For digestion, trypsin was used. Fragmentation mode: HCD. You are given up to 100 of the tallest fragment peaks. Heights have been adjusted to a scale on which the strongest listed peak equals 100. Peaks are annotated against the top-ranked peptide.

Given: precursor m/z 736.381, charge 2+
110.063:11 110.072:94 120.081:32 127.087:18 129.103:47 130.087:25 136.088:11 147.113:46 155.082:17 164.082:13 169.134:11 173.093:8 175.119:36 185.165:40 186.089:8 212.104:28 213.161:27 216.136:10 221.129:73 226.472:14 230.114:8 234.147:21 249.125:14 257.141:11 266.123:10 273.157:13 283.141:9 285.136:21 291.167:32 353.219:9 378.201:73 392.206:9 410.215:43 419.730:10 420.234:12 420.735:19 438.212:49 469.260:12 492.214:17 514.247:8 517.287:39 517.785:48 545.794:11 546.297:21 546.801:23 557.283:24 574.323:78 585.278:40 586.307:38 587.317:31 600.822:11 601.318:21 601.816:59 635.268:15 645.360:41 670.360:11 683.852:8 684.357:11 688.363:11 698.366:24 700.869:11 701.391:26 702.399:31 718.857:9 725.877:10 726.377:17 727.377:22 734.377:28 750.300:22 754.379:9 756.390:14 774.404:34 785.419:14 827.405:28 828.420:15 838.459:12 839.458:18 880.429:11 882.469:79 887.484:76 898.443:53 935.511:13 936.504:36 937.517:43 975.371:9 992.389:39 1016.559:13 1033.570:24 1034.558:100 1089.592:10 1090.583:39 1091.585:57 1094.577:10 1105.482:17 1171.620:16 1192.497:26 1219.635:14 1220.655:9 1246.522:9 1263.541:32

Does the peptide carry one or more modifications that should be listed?
Negative.

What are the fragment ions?
immonium H 110.072
immonium F 120.081
y1-H2O 129.103
y1-NH3 130.087
y1 147.113
b2-H2O 155.082
b2 173.093
b3-H2O 212.104
y2-H2O 216.136
b3 230.114
y2 234.147
internal HF-CO 257.141
y3-H2O 273.157
b4-H2O 283.141
internal HF 285.136
y3 291.167
y4 378.201
a5 410.215
b5 438.212
internal AHFL 469.260
y10^2+ 517.785
a6 557.283
y6 574.323
b6 585.278
y11^2+ 586.307
y7 645.360
b7 698.366
y14^2+ 700.869
precursor-H2O^2+ 727.377
y8-H2O 756.390
y8 774.404
b8 827.405
b9-H2O 880.429
y9 887.484
b9 898.443
y10-H2O 1016.559
y10 1034.558
b11 1094.577
y11 1171.620

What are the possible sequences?
ATGAHFLEAPVSGSK (99%)
Likely interfering peptide: FSQEVPPTPGQSAK (2+), giving b4 492.214, y6 587.317, y7 688.363, y8 785.419, y9 882.469